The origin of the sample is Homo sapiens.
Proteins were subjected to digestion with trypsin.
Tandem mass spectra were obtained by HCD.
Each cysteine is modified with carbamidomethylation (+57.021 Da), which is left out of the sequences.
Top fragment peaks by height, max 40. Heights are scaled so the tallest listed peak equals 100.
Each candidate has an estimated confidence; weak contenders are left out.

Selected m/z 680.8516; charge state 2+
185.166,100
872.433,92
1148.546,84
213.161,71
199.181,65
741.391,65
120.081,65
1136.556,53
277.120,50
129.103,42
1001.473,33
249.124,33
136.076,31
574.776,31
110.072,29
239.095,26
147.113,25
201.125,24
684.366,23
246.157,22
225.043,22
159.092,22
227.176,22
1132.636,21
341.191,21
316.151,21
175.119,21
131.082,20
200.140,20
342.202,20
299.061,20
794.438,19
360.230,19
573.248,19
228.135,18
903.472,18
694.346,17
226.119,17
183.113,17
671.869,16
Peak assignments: 147.113 -> y1 +K; 341.191 -> y3 +GH; 684.366 -> y6 +TEL; 741.391 -> y7 +G; 872.433 -> y8 +M; 1001.473 -> y9 +E; 1148.546 -> y10 +F; 574.776 -> y10 2+; 213.161 -> b2 +LV; 360.230 -> b3 +F; 129.103 -> y1-H2O; 185.166 -> a2; 249.124 -> FE-CO internal; 277.120 -> FE internal; 110.072 -> immonium H; 120.081 -> immonium F
Possible peptides:
1. LVFEMGTELGHK: 99%
Modifications: none | Elemental formula: C61H97N15O18S | Calculated monoisotopic mass: 1359.6857 Da | Cleavages seen: 7 of 11 | Precursor neutral mass: 1359.689 Da